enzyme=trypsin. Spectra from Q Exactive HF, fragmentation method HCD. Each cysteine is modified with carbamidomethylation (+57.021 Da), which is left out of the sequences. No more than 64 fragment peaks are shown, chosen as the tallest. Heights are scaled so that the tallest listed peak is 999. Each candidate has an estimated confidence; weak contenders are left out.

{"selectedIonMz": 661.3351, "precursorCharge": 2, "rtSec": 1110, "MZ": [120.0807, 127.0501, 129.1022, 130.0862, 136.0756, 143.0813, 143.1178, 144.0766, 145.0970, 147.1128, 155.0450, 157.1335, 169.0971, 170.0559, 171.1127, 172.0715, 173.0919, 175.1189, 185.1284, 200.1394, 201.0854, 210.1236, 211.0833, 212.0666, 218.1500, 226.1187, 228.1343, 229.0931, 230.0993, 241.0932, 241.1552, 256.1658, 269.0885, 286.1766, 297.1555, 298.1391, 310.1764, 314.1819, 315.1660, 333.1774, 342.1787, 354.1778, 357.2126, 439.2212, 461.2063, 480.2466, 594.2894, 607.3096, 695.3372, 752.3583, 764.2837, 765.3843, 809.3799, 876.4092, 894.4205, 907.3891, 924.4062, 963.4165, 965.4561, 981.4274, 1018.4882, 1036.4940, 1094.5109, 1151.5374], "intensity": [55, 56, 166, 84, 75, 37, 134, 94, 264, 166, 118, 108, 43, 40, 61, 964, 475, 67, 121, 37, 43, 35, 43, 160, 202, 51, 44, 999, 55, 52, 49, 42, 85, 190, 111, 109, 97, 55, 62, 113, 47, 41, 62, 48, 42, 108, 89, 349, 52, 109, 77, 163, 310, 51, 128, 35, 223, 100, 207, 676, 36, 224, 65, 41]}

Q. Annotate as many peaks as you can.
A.
147.1128  y1 +K
310.1764  y2 +Y
439.2212  y3 +E
607.3096  y5 +PA
765.3843  y7 +GT
894.4205  y8 +E
965.4561  y9 +A
1036.4940  y10 +A
173.0919  b2 +TA
286.1766  b3 +I
357.2126  b4 +A
129.1022  y1-H2O
130.0862  y1-NH3
876.4092  y8-H2O
1018.4882  y10-H2O
145.0970  a2
256.1658  internal AIA
298.1391  internal PAE
461.2063  internal PAEY
136.0756  Imm-Y

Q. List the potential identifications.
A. TAIAAEGTPAEYK
Probability: 99%

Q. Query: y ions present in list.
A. y1, y2, y3, y5, y7, y8, y9 and y10.